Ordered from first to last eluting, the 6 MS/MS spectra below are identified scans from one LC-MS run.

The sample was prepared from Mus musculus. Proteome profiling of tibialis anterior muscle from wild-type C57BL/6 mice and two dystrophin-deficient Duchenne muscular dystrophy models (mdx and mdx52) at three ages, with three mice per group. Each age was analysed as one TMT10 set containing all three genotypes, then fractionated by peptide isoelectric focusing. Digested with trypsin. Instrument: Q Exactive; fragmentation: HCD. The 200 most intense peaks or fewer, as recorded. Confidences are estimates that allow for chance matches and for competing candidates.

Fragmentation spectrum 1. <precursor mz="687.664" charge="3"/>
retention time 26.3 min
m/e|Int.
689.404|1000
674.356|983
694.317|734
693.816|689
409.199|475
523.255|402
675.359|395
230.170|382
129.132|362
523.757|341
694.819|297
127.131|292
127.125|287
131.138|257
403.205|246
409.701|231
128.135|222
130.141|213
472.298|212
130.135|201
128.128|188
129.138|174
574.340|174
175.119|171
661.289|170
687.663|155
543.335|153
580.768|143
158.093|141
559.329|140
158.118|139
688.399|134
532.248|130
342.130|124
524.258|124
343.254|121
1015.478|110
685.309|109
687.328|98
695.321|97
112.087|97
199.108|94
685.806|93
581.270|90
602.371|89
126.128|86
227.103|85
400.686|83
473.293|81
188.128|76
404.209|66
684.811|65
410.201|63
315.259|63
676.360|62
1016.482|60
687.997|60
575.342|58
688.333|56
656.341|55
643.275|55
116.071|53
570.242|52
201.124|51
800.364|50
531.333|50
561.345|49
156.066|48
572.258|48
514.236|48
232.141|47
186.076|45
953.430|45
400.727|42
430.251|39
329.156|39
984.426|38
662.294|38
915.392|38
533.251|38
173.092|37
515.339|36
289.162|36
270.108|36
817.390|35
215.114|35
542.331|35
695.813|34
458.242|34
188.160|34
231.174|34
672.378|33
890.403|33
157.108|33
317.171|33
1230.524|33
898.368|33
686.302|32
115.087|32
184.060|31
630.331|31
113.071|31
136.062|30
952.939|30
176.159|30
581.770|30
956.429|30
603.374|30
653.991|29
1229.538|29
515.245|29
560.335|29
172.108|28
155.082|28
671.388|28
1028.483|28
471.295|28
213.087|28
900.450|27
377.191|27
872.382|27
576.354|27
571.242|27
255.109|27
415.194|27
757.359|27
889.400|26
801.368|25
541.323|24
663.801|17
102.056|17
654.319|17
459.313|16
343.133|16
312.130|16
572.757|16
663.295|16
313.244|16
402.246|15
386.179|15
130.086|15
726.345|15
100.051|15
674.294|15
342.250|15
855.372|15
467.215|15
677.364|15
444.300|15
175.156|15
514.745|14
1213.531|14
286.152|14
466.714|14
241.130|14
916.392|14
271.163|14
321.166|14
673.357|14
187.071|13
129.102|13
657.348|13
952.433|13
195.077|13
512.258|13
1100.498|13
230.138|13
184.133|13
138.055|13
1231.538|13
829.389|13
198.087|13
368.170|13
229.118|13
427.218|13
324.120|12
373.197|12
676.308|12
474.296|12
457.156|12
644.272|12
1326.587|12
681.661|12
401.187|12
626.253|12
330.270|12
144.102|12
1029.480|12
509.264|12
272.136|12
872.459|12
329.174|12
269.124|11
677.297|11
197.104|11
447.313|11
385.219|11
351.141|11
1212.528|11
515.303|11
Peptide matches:
- (tmt)-TK(succ)DPEDLDREEGNGR with an M+1 precursor, 0.90
Formula: C80[13C]4H135N24[15N]O35
Cleavages seen: 11 of 14
Measured neutral mass: 2059.970 Da (M+1 peak)
Peak labels:
674.36	b3
694.32	y12²⁺ isotope
693.82	y12²⁺
409.20	y7²⁺
523.26	y9²⁺
675.36	b3 isotope
230.17	intact tag
129.13	tag reporter
523.76	y9²⁺ isotope
694.82	y12²⁺ 2nd isotope
127.13	tag reporter
127.13	tag reporter
131.14	tag reporter
403.21	y4
409.70	y7²⁺ isotope
128.14	tag reporter
130.14	tag reporter
130.14	tag reporter
128.13	tag reporter
129.14	tag reporter
175.12	y1
661.29	y6
687.66	p³⁺ isotope
580.77	y10²⁺
158.09	y1-NH3
559.33	b2
532.25	y5
342.13	DPE internal
524.26	y9²⁺ 2nd isotope
1015.48	b6
685.31	y12-NH3²⁺
687.33	p³⁺
695.32	y12²⁺ 3rd isotope
112.09	imm. R-NH3
199.11	PE-CO internal
685.81	y12-NH3²⁺ isotope
581.27	y10²⁺ isotope
126.13	tag reporter
227.10	PE internal
400.69	y7-NH3²⁺
404.21	y4 isotope
684.81	y12-H2O²⁺
410.20	y7²⁺ 2nd isotope
676.36	b3 2nd isotope
1016.48	b6 isotope
688.00	p³⁺ 2nd isotope
688.33	p³⁺ 3rd isotope
656.34	b3-H2O
643.28	y6-H2O
570.24	K(succ)DPE internal
201.12	DL-CO internal
800.36	y7-NH3
531.33	a2
572.26	y10-NH3²⁺
514.24	y5-H2O
232.14	y2
329.16	y3-NH3
662.29	y6 isotope
915.39	y8-NH3
533.25	y5 isotope
817.39	y7
215.11	y2-NH3
542.33	b2-H2O isotope
231.17	intact tag isotope
157.11	y1-H2O
686.30	y12-NH3²⁺ 2nd isotope
581.77	y10²⁺ 2nd isotope
515.25	y9-NH3²⁺ isotope
560.34	b2 isotope
1028.48	y9-NH3
213.09	DP internal
900.45	b5
571.24	K(succ)DPE internal isotope
415.19	REE internal
801.37	y7-NH3 isotope
541.32	b2-H2O
102.06	imm. E
343.13	DPE internal isotope
572.76	y10-NH3²⁺ isotope
663.30	y6 2nd isotope
386.18	y4-NH3
726.35	PEDLDR internal
467.22	y8²⁺ isotope
677.36	b3 3rd isotope
514.75	y9-NH3²⁺
286.15	RE internal
466.71	y8²⁺
916.39	y8-NH3 isotope
271.16	b2-H2O²⁺
187.07	EG internal
657.35	b3-H2O isotope
829.39	b11²⁺
229.12	DL internal
324.12	DPE-H2O internal
457.16	DPED internal
401.19	y7-NH3²⁺ isotope
1029.48	y9-NH3 isotope
272.14	DR internal
872.46	a5
385.22	LDR internal

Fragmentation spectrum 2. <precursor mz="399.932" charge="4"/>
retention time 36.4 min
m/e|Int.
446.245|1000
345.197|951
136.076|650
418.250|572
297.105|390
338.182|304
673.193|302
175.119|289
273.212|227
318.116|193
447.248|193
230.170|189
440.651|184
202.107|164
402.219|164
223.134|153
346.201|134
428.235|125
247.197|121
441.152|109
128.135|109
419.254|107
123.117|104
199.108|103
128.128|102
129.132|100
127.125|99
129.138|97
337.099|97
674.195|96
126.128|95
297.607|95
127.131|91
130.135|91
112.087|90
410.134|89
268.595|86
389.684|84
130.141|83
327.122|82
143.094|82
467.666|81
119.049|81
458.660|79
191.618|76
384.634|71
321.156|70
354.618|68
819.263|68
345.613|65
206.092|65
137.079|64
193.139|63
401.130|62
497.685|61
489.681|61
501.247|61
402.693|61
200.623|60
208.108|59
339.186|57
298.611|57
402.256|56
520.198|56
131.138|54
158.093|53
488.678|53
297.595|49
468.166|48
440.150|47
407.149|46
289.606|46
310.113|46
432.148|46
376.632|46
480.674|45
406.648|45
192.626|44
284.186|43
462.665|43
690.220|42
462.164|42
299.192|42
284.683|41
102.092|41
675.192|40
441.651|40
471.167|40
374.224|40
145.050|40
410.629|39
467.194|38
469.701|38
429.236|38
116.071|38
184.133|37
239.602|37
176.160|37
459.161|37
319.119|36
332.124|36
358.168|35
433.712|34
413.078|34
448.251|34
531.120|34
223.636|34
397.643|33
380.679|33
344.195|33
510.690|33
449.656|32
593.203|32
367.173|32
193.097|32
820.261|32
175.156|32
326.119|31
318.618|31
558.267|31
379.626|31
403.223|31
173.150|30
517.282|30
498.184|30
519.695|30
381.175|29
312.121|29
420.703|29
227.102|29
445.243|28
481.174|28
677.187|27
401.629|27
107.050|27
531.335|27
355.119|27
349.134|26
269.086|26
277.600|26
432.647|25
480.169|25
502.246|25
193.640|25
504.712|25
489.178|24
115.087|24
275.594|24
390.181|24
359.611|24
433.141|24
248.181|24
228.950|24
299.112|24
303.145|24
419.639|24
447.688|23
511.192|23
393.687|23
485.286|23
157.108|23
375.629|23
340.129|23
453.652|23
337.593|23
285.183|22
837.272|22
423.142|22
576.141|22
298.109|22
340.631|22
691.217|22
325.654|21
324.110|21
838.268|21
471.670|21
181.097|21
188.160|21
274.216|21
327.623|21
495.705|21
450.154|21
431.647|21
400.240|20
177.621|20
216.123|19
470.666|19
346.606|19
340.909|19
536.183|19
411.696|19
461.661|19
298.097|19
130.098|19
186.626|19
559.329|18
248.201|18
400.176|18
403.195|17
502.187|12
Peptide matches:
- (tmt)-DTLPEDTGYYR with a calcium ion in place of two protons (+37.947 Da) (unlocalised), 0.90
Measured neutral mass: 1595.699 Da
Peak labels:
446.25	b2
345.20	b1
136.08	imm. Y
418.25	a2
338.18	y2
175.12	y1
447.25	b2 isotope
230.17	intact tag
346.20	b1 isotope
428.24	b2-H2O
128.14	tag reporter
419.25	a2 isotope
199.11	PE-CO internal
128.13	tag reporter
129.13	tag reporter
127.13	tag reporter
129.14	tag reporter
126.13	tag reporter
127.13	tag reporter
130.14	tag reporter
112.09	imm. R-NH3
130.14	tag reporter
321.16	y2-NH3
137.08	imm. Y isotope
501.25	y3
339.19	y2 isotope
131.14	tag reporter
158.09	y1-NH3
407.15	y6²⁺ isotope
406.65	y6²⁺
462.67	y7-H2O²⁺ isotope
462.16	y7-H2O²⁺
471.17	y7²⁺
429.24	b2-H2O isotope
448.25	b2 2nd isotope
397.64	y6-H2O²⁺
510.69	y8-H2O²⁺
558.27	y4
519.70	y8²⁺
227.10	PE internal
531.34	a3
502.25	y3 isotope
511.19	y8-H2O²⁺ isotope
157.11	y1-H2O
471.67	y7²⁺ isotope
559.33	b3

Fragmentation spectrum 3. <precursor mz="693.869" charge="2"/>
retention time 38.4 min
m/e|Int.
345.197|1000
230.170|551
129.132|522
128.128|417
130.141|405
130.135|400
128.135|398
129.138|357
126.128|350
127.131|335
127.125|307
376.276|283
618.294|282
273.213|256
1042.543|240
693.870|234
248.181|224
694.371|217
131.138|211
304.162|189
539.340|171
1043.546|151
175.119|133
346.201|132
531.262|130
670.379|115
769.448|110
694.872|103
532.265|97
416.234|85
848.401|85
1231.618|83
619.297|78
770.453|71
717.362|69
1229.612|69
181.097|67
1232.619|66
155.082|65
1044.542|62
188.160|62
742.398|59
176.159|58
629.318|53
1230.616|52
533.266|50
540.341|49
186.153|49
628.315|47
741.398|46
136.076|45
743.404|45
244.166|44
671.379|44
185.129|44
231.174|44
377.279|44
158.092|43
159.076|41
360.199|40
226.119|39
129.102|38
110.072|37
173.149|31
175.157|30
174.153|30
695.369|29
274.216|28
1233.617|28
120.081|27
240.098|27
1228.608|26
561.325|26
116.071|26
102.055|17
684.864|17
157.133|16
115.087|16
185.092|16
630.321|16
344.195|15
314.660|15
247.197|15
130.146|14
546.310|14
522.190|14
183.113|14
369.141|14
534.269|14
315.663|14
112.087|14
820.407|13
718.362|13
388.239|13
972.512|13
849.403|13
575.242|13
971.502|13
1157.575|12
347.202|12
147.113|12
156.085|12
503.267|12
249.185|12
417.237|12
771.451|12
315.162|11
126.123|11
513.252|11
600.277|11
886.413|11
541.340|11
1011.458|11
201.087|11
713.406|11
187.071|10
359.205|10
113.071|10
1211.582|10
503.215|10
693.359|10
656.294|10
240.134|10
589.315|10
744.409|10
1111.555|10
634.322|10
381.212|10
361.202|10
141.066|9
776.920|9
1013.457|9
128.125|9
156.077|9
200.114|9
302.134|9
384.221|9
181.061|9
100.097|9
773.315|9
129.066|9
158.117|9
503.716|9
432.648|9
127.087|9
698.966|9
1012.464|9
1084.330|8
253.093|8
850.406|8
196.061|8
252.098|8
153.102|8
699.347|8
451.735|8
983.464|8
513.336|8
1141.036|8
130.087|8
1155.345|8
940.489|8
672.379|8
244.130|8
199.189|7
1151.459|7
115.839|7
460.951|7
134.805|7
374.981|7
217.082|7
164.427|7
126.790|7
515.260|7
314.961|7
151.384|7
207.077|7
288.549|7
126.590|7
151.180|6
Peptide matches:
- (tmt)-N(deam)ASDVMYK(tmt), 0.99
Formula: C55[13C]8H101N11[15N]2O19S
Cleavages seen: 7 of 7
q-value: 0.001
Measured neutral mass: 1385.723 Da
Peak labels:
345.20	b1
230.17	intact tag
129.13	tag reporter
128.13	tag reporter
130.14	tag reporter
130.14	tag reporter
128.14	tag reporter
129.14	tag reporter
126.13	tag reporter
127.13	tag reporter
127.13	tag reporter
376.28	y1
618.29	b4
1042.54	y7
693.87	p²⁺
694.37	p²⁺ isotope
131.14	tag reporter
539.34	y2
1043.55	y7 isotope
346.20	b1 isotope
670.38	y3
769.45	y4
694.87	p²⁺ 2nd isotope
416.23	b2
848.40	b6
619.30	b4 isotope
770.45	y4 isotope
717.36	b5
1044.54	y7 2nd isotope
540.34	y2 isotope
136.08	imm. Y
671.38	y3 isotope
231.17	intact tag isotope
377.28	y1 isotope
159.08	AS internal
695.37	p²⁺ 3rd isotope
684.86	p-H2O²⁺
130.15	tag reporter
820.41	a6
718.36	b5 isotope
388.24	a2
972.51	y6 isotope
849.40	b6 isotope
971.50	y6
347.20	b1 2nd isotope
503.27	b3
417.24	b2 isotope
771.45	y4 2nd isotope
126.12	tag reporter
600.28	b4-H2O
541.34	y2 2nd isotope
1011.46	b7
141.07	AS-H2O internal
128.13	tag reporter
302.13	SDV internal
1012.46	b7 isotope
850.41	b6 2nd isotope
699.35	b5-H2O
983.46	a7
672.38	y3 2nd isotope

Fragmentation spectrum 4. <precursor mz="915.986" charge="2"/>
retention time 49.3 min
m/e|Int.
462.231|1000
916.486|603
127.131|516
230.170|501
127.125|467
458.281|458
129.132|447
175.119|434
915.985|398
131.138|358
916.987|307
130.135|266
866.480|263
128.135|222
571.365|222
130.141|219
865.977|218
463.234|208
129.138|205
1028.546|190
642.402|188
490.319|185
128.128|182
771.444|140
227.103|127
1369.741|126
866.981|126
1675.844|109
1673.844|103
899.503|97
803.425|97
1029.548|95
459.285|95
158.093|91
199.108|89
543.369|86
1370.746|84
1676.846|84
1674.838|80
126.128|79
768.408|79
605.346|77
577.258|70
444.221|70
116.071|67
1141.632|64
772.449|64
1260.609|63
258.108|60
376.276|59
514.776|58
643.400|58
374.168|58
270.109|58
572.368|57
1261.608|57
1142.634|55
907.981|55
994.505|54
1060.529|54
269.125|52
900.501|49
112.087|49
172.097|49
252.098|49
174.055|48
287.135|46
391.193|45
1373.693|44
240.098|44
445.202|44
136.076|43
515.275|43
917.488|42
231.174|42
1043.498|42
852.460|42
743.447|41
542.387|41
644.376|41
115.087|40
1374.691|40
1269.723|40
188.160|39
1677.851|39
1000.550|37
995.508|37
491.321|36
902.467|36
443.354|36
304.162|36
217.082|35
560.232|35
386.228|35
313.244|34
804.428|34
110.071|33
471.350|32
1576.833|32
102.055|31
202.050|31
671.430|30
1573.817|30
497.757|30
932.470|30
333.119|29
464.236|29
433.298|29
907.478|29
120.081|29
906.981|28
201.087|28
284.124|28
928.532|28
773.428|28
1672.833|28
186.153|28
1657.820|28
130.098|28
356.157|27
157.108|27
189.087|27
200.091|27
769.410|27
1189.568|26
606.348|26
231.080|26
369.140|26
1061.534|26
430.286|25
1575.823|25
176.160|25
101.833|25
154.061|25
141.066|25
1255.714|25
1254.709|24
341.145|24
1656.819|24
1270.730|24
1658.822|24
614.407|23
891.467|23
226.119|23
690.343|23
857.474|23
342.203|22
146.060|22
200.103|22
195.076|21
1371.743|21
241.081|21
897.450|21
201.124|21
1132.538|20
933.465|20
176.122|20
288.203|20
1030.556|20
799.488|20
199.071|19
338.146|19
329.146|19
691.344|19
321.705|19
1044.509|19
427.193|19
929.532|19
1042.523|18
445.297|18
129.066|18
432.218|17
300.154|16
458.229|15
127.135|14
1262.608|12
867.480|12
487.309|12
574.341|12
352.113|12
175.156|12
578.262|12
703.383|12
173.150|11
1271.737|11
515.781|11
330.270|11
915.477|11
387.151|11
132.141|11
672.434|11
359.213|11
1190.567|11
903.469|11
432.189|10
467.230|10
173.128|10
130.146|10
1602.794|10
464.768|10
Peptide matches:
- (tmt)-K(succ)IAEQELLDASER, 0.90
Formula: C75[13C]4H132N19[15N]O29
Cleavages seen: 12 of 12
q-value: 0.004
Measured neutral mass: 1829.957 Da
Peak labels:
462.23	y4
916.49	p²⁺ isotope
127.13	tag reporter
230.17	intact tag
127.13	tag reporter
458.28	b1
129.13	tag reporter
175.12	y1
915.99	p²⁺
131.14	tag reporter
916.99	p²⁺ 2nd isotope
130.14	tag reporter
128.14	tag reporter
571.37	b2
130.14	tag reporter
463.23	y4 isotope
129.14	tag reporter
1028.55	b6
642.40	b3
128.13	tag reporter
771.44	b4
1369.74	b9
899.50	b5
803.43	y7
1029.55	b6 isotope
459.29	b1 isotope
158.09	y1-NH3
543.37	a2
1370.75	b9 isotope
126.13	tag reporter
577.26	y5
444.22	y4-H2O
1141.63	b7
772.45	b4 isotope
1260.61	y11
258.11	EQ internal
514.78	b6²⁺
643.40	b3 isotope
374.17	y3-NH3
572.37	b2 isotope
1261.61	y11 isotope
1142.63	b7 isotope
907.98	p-H2O²⁺ 2nd isotope
1060.53	y9
900.50	b5 isotope
112.09	imm. R-NH3
287.14	y2-NH3
391.19	y3
1373.69	y12
240.10	EQ-H2O internal
445.20	y4-NH3
515.28	b6²⁺ isotope
917.49	p²⁺ 3rd isotope
231.17	intact tag isotope
1043.50	y9-NH3
743.45	a4
1374.69	y12 isotope
1000.55	a6
304.16	y2
217.08	SE internal
560.23	y5-NH3
804.43	y7 isotope
102.06	imm. E
932.47	y8
464.24	y4 2nd isotope
907.48	p-H2O²⁺ isotope
906.98	p-H2O²⁺
201.09	AE internal
157.11	y1-H2O
189.09	SE-CO internal
1189.57	y10
369.14	EQE-H2O internal
1061.53	y9 isotope
430.29	a1
1255.71	b8 isotope
1254.71	b8
614.41	a3
690.34	y6
342.20	LLD internal
1371.74	b9 2nd isotope
933.47	y8 isotope
176.12	y1 isotope
1030.56	b6 2nd isotope
199.07	SE-H2O internal
329.15	AEQ internal
691.34	y6 isotope
1044.51	y9-NH3 isotope
1042.52	y9-H2O
300.15	LDA internal
458.23	y8-NH3²⁺
127.14	tag reporter
1262.61	y11 2nd isotope
578.26	y5 isotope
515.78	b6²⁺ 2nd isotope
387.15	EQE internal
132.14	tag reporter isotope
1190.57	y10 isotope
130.15	tag reporter

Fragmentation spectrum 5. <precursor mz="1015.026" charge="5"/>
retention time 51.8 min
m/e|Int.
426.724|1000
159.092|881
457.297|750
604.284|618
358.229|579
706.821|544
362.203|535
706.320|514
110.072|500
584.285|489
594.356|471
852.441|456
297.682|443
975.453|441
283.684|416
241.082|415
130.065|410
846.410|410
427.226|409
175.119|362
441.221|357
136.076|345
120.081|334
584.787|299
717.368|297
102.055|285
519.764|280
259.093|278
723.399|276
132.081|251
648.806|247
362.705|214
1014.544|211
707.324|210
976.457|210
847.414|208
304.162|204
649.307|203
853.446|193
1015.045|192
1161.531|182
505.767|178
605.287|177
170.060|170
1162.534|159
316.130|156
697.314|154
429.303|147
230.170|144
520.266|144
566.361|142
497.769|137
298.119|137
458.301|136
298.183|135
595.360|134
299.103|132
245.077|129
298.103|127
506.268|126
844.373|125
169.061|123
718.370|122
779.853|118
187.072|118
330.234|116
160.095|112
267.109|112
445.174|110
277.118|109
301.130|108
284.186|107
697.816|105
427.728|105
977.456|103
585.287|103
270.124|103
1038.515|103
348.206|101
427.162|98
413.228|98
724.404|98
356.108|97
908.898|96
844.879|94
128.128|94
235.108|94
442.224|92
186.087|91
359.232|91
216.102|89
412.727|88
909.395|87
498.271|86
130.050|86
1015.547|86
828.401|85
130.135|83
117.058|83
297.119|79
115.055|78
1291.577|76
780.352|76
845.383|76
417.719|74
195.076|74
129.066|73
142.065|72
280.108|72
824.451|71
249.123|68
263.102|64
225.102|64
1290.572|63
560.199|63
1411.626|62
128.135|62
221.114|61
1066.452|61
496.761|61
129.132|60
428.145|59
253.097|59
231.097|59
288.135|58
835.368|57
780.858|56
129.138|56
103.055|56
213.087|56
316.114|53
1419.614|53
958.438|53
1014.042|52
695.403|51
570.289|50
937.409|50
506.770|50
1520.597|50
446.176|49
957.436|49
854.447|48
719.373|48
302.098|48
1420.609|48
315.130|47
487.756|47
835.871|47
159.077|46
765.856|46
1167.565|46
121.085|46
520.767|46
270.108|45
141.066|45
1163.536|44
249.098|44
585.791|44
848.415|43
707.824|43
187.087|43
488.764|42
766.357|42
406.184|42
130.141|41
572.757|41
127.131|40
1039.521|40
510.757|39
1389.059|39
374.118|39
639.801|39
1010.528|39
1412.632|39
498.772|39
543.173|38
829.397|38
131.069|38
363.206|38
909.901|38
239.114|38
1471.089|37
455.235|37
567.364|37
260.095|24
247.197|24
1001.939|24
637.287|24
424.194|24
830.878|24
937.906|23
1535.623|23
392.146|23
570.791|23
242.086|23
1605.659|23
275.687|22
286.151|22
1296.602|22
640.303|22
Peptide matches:
- (tmt)-QVHEEWEEDFEEGQEYYEREEGYDEGEEEWEEIYHER with an M+2 precursor, 0.95
Formula: C219[13C]4H299N52[15N]O84
Cleavages seen: 23 of 36
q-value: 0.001
Measured neutral mass: 5070.094 Da (M+2 peak)
Peak labels:
426.72	b5²⁺
159.09	imm. W
457.30	b2
604.28	y4
358.23	b1
706.82	b9²⁺ isotope
362.20	b4²⁺
706.32	b9²⁺
110.07	imm. H
584.29	b7²⁺
594.36	b3
852.44	b5
297.68	b3²⁺
975.45	y7
241.08	EE-H2O internal
846.41	y6
427.23	b5²⁺ isotope
175.12	y1
441.22	y3
136.08	imm. Y
120.08	imm. F
584.79	b7²⁺ isotope
717.37	y5
102.06	imm. E
519.76	b6²⁺
259.09	EE internal
723.40	b4
648.81	b8²⁺
362.71	b4²⁺ isotope
707.32	b9²⁺ 2nd isotope
976.46	y7 isotope
847.41	y6 isotope
304.16	y2
649.31	b8²⁺ isotope
853.45	b5 isotope
1161.53	y8
605.29	y4 isotope
1162.53	y8 isotope
316.13	EW internal
697.31	b9-H2O²⁺
429.30	a2
230.17	intact tag
520.27	b6²⁺ isotope
566.36	a3
298.12	EW-H2O internal
458.30	b2 isotope
298.18	b3²⁺ isotope
595.36	b3 isotope
245.08	ED internal
298.10	EEG-H2O internal
844.37	b11²⁺
169.06	EG-H2O internal
718.37	y5 isotope
779.85	b10²⁺
187.07	EG internal
330.23	a1
160.10	imm. W isotope
267.11	HE internal
445.17	EEW internal
277.12	FE internal
301.13	YH internal
697.82	b9-H2O²⁺ isotope
427.73	b5²⁺ 2nd isotope
977.46	y7 2nd isotope
585.29	b7²⁺ 2nd isotope
1038.52	b6
427.16	EEW-H2O internal
724.40	b4 isotope
356.11	EED-H2O internal
908.90	b12²⁺
844.88	b11²⁺ isotope
128.13	tag reporter
235.11	DF-CO internal
442.22	y3 isotope
186.09	GQ internal
359.23	b1 isotope
909.40	b12²⁺ isotope
828.40	y6-H2O
130.14	tag reporter
297.12	EGQ-H2O internal
1291.58	y9 isotope
780.35	b10²⁺ isotope
845.38	b11²⁺ 2nd isotope
417.72	b5-H2O²⁺
824.45	a5
249.12	FE-CO internal
263.10	DF internal
1290.57	y9
560.20	WEED internal
1411.63	b9
128.14	tag reporter
221.11	y3²⁺
129.13	tag reporter
231.10	EE-CO internal
288.14	EW-CO internal
835.37	b11-H2O²⁺
780.86	b10²⁺ 2nd isotope
129.14	tag reporter
316.11	EEG internal
1419.61	y10
958.44	y7-H2O isotope
695.40	a4
937.41	b13²⁺
446.18	EEW internal isotope
957.44	y7-H2O
854.45	b5 2nd isotope
719.37	y5 2nd isotope
302.10	DEG internal
1420.61	y10 isotope
315.13	EGQ internal
835.87	b11-H2O²⁺ isotope
159.08	EG-CO internal
1167.57	b7
121.09	imm. F isotope
520.77	b6²⁺ 2nd isotope
1163.54	y8 2nd isotope
249.10	HE-H2O internal
585.79	b7²⁺ 3rd isotope
848.42	y6 2nd isotope
707.82	b9²⁺ 3rd isotope
130.14	tag reporter
572.76	y8-NH3²⁺
127.13	tag reporter
1039.52	b6 isotope
510.76	b6-H2O²⁺
374.12	EED internal
639.80	b8-H2O²⁺
1010.53	a6
1412.63	b9 isotope
829.40	y6-H2O isotope
363.21	b4²⁺ 2nd isotope
909.90	b12²⁺ 2nd isotope
239.11	HE-CO internal
567.36	a3 isotope
260.10	EE internal isotope
424.19	y3-NH3
937.91	b13²⁺ isotope
392.15	EDF internal
242.09	EE-H2O internal isotope
286.15	y2-H2O
1296.60	b8
640.30	b8-H2O²⁺ isotope

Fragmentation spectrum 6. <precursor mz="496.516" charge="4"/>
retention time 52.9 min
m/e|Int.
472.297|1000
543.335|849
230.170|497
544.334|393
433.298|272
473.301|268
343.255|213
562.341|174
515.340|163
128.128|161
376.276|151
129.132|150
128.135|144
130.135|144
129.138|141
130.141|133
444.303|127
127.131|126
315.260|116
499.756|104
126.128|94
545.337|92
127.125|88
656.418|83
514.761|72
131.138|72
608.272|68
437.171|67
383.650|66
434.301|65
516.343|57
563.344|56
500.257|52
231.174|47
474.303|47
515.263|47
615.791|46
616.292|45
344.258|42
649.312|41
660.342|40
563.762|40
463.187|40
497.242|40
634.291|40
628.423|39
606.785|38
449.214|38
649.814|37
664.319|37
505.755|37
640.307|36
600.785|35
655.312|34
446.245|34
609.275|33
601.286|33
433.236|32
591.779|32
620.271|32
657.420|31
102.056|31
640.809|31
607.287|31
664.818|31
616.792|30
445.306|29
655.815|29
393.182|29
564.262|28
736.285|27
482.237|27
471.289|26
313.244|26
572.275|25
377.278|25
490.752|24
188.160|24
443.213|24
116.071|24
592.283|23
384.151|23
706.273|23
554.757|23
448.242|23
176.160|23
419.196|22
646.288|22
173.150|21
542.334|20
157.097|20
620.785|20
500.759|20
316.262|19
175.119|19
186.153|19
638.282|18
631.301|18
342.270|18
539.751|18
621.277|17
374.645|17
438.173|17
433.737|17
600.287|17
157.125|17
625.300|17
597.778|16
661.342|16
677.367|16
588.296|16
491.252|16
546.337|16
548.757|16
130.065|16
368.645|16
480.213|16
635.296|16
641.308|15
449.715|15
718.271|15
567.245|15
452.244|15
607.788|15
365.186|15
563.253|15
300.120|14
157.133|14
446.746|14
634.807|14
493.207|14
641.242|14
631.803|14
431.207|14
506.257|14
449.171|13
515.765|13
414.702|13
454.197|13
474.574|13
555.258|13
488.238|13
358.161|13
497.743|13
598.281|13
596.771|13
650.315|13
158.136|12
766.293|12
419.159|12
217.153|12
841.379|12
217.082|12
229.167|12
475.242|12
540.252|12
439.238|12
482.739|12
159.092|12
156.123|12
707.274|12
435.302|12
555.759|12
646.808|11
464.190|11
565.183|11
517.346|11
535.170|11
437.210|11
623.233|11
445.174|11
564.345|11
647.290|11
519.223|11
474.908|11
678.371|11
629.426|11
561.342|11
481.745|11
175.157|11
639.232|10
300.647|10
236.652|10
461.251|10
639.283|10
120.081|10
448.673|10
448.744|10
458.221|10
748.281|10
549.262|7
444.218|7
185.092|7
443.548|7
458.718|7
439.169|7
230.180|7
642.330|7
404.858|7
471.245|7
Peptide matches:
- (tmt)-IEALPSDISIDEGK(tmt), carrying a calcium ion in place of two protons (+37.947 Da) at an undetermined site, 0.90
Measured neutral mass: 1982.035 Da
Peak labels:
472.30	b2
543.34	b3
230.17	intact tag
544.33	b3 isotope
433.30	y2
473.30	b2 isotope
343.26	b1
515.34	a3
128.13	tag reporter
376.28	y1
129.13	tag reporter
128.14	tag reporter
130.14	tag reporter
129.14	tag reporter
130.14	tag reporter
444.30	a2
127.13	tag reporter
315.26	a1
126.13	tag reporter
545.34	b3 2nd isotope
127.13	tag reporter
656.42	b4
514.76	y7²⁺
131.14	tag reporter
434.30	y2 isotope
516.34	a3 isotope
231.17	intact tag isotope
474.30	b2 2nd isotope
515.26	y7²⁺ isotope
615.79	y9²⁺
616.29	y9²⁺ isotope
344.26	b1 isotope
563.76	y8-NH3²⁺
628.42	a4
606.79	y9-H2O²⁺
449.21	y6-H2O²⁺
664.32	y10²⁺
505.76	y7-H2O²⁺
655.31	y10-H2O²⁺
657.42	b4 isotope
102.06	imm. E
607.29	y9-H2O²⁺ isotope
664.82	y10²⁺ isotope
616.79	y9²⁺ 2nd isotope
445.31	a2 isotope
655.82	y10-H2O²⁺ isotope
564.26	y8-NH3²⁺ isotope
572.28	y8²⁺
377.28	y1 isotope
157.10	PS-CO internal
316.26	a1 isotope
600.29	y3
546.34	b3 3rd isotope
449.72	y6-H2O²⁺ isotope
607.79	y9-H2O²⁺ 2nd isotope
300.12	PSD internal
506.26	y7-H2O²⁺ isotope
515.77	y7²⁺ 2nd isotope
414.70	y5²⁺
358.16	y4²⁺
217.15	y2²⁺
435.30	y2 2nd isotope
517.35	a3 2nd isotope
629.43	a4 isotope
300.65	y3²⁺
458.22	y6²⁺
185.09	PS internal
458.72	y6²⁺ isotope